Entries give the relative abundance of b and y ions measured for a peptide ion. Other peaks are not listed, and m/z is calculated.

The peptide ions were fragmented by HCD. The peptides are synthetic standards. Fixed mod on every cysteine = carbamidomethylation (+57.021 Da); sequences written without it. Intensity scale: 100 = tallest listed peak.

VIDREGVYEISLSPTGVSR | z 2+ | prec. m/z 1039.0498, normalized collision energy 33
```text
175.119 [15] (y1)
213.160 [3] (b2)
262.151 [5] (y2)
418.241 [2] (y4)
484.288 [9] (b4)
613.330 [8] (b5)
616.341 [15] (y6)
703.373 [10] (y7)
704.378 [1] (y13++)
769.420 [5] (b7)
816.457 [6] (y8)
875.460 [100] (y16++)
903.489 [14] (y9)
932.484 [5] (b8)
932.974 [8] (y17++)
1016.573 [18] (y10)
1061.526 [16] (b9)
1145.616 [11] (y11)
1174.610 [7] (b10)
1261.642 [5] (b11)
1308.679 [13] (y12)
1374.726 [7] (b12)
1407.748 [2] (y13)
1461.758 [11] (b13)
1464.769 [9] (y14)
1593.812 [5] (y15)
```

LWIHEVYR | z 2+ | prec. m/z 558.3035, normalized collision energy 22
```text
175.119 [2] (y1)
300.171 [100] (b2)
338.182 [7] (y2)
352.180 [21] (y5++)
408.722 [79] (y6++)
413.255 [19] (b3)
437.251 [13] (y3)
501.761 [38] (y7++)
550.314 [17] (b4)
566.293 [36] (y4)
679.356 [8] (b5)
703.352 [99] (y5)
778.425 [6] (b6)
816.436 [94] (y6)
941.488 [4] (b7)
```

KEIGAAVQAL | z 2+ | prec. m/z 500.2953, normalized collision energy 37
```text
132.102 [71] (y1)
203.139 [44] (y2)
258.145 [12] (b2)
371.229 [7] (b3)
428.250 [3] (b4)
499.287 [24] (b5)
570.325 [100] (b6)
669.393 [51] (b7)
797.452 [16] (b8)
868.489 [4] (b9)
```

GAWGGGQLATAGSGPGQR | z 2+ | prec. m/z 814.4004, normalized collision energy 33
```text
129.066 [2] (b2)
175.119 [8] (y1)
303.178 [1] (y2)
315.145 [7] (b3)
360.199 [1] (y3)
372.167 [11] (b4)
429.188 [5] (b5)
457.252 [13] (y4)
486.210 [12] (b6)
514.273 [21] (y5)
601.305 [11] (y6)
614.268 [7] (b7)
657.331 [1] (y15++)
658.327 [50] (y7)
727.352 [7] (b8)
729.364 [43] (y8)
750.371 [5] (y16++)
798.389 [4] (b9)
830.411 [76] (y9)
901.449 [100] (y10)
970.474 [1] (b11)
1014.533 [56] (y11)
1142.591 [11] (y12)
1199.613 [14] (y13)
1256.634 [22] (y14)
1313.656 [31] (y15)
```

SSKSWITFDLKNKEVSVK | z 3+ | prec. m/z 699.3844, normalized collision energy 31
```text
147.113 [100] (y1)
246.181 [18] (y2)
303.166 [23] (b3)
333.213 [23] (y3)
345.184 [18] (b6++)
390.198 [18] (b4)
432.282 [18] (y4)
466.282 [9] (y8++)
522.824 [64] (y9++)
561.324 [18] (y5)
576.278 [14] (b5)
653.872 [14] (y11++)
689.362 [9] (b6)
704.396 [32] (y12++)
760.938 [41] (y13++)
768.414 [14] (b13++)
803.462 [41] (y7)
853.977 [55] (y14++)
882.470 [27] (b15++)
897.493 [100] (y15++)
931.557 [23] (y8)
937.478 [9] (b8)
1052.505 [18] (b9)
1159.668 [9] (y10)
1165.589 [9] (b10)
```

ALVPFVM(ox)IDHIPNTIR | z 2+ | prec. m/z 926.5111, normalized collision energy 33
```text
175.119 [22] (y1)
185.128 [78] (b2)
284.197 [10] (b3)
288.203 [7] (y2)
381.250 [3] (b4)
389.251 [2] (y3)
503.294 [3] (y4)
528.318 [5] (b5)
600.346 [81] (y5)
613.322 [5] (y10++)
627.386 [2] (b6)
662.856 [10] (y11++)
713.430 [15] (y6)
736.390 [5] (y12++)
784.916 [100] (y13++)
834.451 [10] (y14++)
850.489 [36] (y7)
965.516 [32] (y8)
1078.600 [15] (y9)
1139.592 [3] (b10)
1225.636 [10] (y10)
1252.676 [2] (b11)
1324.704 [5] (y11)
1471.773 [3] (y12)
1568.825 [17] (y13)
```

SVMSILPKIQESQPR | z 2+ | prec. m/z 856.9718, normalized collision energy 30
```text
175.119 [3] (y1)
272.172 [8] (y2)
318.148 [14] (b3)
400.230 [2] (y3)
405.180 [18] (b4)
487.262 [6] (y4)
518.264 [9] (b5)
541.801 [12] (y9++)
598.343 [10] (y10++)
616.305 [4] (y5)
631.348 [5] (b6)
654.885 [2] (y11++)
698.401 [5] (y12++)
744.363 [9] (y6)
969.580 [2] (b9)
985.543 [5] (y8)
1082.595 [100] (y9)
1195.679 [34] (y10)
1308.763 [5] (y11)
1395.795 [8] (y12)
```

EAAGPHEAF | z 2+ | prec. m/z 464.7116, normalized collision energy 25
```text
166.086 [100] (y1)
201.087 [20] (b2)
237.123 [11] (y2)
329.153 [34] (y6++)
364.672 [49] (y7++)
400.190 [3] (y8++)
503.225 [10] (y4)
563.257 [24] (b6)
600.278 [33] (y5)
657.299 [60] (y6)
728.336 [63] (y7)
763.337 [10] (b8)
799.373 [5] (y8)
```

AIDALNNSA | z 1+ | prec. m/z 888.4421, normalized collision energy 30
```text
185.128 [17] (b2)
291.130 [7] (y3)
300.155 [85] (b3)
371.193 [100] (b4)
405.173 [8] (y4)
484.277 [18] (b5)
518.257 [3] (y5)
598.320 [7] (b6)
712.362 [6] (b7)
799.394 [5] (b8)
```

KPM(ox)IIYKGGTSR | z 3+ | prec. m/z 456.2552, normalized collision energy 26
```text
175.119 [8] (y1)
226.155 [4] (b2)
262.151 [2] (y2)
303.172 [14] (y6++)
363.199 [2] (y3)
384.704 [5] (y7++)
420.220 [9] (y4)
441.246 [5] (y8++)
445.762 [2] (b7++)
474.273 [3] (b8++)
477.242 [100] (y5)
486.274 [5] (b4)
497.788 [3] (y9++)
502.784 [2] (b9++)
571.305 [5] (y10++)
599.359 [17] (b5)
605.337 [13] (y6)
619.832 [56] (y11++)
762.422 [26] (b6)
768.400 [7] (y7)
881.484 [3] (y8)
890.517 [3] (b7)
994.568 [3] (y9)
```